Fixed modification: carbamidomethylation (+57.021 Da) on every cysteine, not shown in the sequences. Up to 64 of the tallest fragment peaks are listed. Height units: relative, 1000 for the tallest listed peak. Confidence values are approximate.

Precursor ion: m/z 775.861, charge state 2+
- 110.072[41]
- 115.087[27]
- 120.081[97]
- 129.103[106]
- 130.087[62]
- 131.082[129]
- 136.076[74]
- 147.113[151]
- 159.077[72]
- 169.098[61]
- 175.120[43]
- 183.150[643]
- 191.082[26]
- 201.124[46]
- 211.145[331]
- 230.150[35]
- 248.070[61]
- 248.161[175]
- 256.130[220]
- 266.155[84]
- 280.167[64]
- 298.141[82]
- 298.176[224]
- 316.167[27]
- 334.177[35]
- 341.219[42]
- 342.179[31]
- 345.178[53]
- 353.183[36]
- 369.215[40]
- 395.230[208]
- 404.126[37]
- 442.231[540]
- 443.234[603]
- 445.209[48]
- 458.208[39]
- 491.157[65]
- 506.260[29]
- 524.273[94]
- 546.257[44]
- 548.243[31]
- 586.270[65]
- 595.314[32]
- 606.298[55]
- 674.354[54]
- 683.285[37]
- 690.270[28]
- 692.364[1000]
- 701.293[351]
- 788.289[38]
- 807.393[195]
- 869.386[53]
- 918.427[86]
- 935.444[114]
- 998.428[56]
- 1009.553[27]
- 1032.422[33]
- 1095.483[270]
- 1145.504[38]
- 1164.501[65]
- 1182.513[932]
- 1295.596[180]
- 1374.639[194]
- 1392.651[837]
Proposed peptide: SAPLSCQDPAEFTK (99%)
Modified residues: only the fixed ones
Molecular formula: C66H103N17O24S
Calculated mass: 1549.7083 Da
Protein: Tripeptidyl aminopeptidase (tap1, A0ABY3YX68)
Measured neutral mass: 1549.707 Da
Residues whose order the peaks leave open: S1-A2
Fragment matches:
- 110.072[41] unassigned
- 115.087[27] unassigned
- 120.081[97] immonium F
- 129.103[106] y1-18
- 130.087[62] y1-17
- 131.082[129] a2
- 136.076[74] unassigned
- 147.113[151] y1
- 159.077[72] b2
- 169.098[61] AP internal
- 175.120[43] unassigned
- 183.150[643] PL-28 internal
- 191.082[26] unassigned
- 201.124[46] LS internal
- 211.145[331] PL internal
- 230.150[35] y2-18
- 248.070[61] SC internal
- 248.161[175] y2
- 256.130[220] b3
- 266.155[84] unassigned
- 280.167[64] PLS-18 internal
- 298.141[82] PAE internal
- 298.176[224] PLS internal
- 316.167[27] unassigned
- 334.177[35] unassigned
- 341.219[42] a4
- 342.179[31] unassigned
- 345.178[53] unassigned
- 353.183[36] unassigned
- 369.215[40] b4
- 395.230[208] y3
- 404.126[37] CQD internal
- 442.231[540] unassigned
- 443.234[603] unassigned
- 445.209[48] PAEF internal
- 458.208[39] PLSC internal
- 491.157[65] SCQD internal
- 506.260[29] y4-18
- 524.273[94] y4
- 546.257[44] PAEFT internal
- 548.243[31] y9^2
- 586.270[65] PLSCQ internal
- 595.314[32] y5
- 606.298[55] unassigned
- 674.354[54] y6-18
- 683.285[37] unassigned
- 690.270[28] unassigned
- 692.364[1000] y6
- 701.293[351] PLSCQD internal
- 788.289[38] unassigned
- 807.393[195] y7
- 869.386[53] unassigned
- 918.427[86] y8-17
- 935.444[114] y8
- 998.428[56] unassigned
- 1009.553[27] unassigned
- 1032.422[33] unassigned
- 1095.483[270] y9
- 1145.504[38] unassigned
- 1164.501[65] y10-18
- 1182.513[932] y10
- 1295.596[180] y11
- 1374.639[194] y12-18
- 1392.651[837] y12

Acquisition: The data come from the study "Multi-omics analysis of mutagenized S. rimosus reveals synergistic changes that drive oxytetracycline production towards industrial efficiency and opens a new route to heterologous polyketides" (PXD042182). Sample species: Streptomyces rimosus subsp. rimosus. The sample: material: cells. Proteolysis: trypsin. Instrument of acquisition: Q Exactive HF. Fragment m/z values are singly charged equivalents where a charge could be assigned, and as recorded otherwise.